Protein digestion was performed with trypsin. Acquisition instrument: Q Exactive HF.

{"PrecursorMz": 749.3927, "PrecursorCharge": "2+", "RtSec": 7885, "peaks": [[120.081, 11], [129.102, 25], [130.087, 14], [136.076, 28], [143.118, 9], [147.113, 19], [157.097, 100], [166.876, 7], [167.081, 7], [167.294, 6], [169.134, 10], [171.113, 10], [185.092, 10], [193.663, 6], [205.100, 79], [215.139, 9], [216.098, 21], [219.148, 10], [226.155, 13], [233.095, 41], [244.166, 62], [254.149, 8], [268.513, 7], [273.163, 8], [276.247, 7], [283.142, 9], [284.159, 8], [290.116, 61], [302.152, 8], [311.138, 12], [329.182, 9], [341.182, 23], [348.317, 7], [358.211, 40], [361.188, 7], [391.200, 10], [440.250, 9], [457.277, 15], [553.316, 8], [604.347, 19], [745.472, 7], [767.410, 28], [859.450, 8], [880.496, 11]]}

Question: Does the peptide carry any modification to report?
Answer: The answer is no.

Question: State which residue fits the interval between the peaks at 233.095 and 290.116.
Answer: The two peaks differ by 57.021; this matches glycine (G), residue mass 57.021.

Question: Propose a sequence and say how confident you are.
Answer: TMGLTNLYFVNPK
How sure: confident, 99%

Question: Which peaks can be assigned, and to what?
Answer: imm F = 120.081; y1-18 = 129.102; y1-17 = 130.087; imm Y = 136.076; int. GL-28 = 143.118; y1 = 147.113; int. GL = 171.113; a2 = 205.100; int. LT = 215.139; int. TN = 216.098; y2-18 = 226.155; b2 = 233.095; y2 = 244.166; int. YF-28 = 283.142; b3 = 290.116; int. MGL = 302.152; int. YF = 311.138; int. LTN = 329.182; y3-17 = 341.182; y3 = 358.211; int. FVN = 361.188; int. NLY = 391.200; y4-17 = 440.250; y4 = 457.277; y5 = 604.347; y6 = 767.410; y7 = 880.496

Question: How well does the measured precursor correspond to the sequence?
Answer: The expected m/z is 749.3921, making the error +0.7 ppm.

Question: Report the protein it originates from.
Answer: tRNA (cytidine/uridine-2'-O-)-methyltransferase TrmJ (trmJ, B4EZV0, Proteus mirabilis), residues 27 to 39.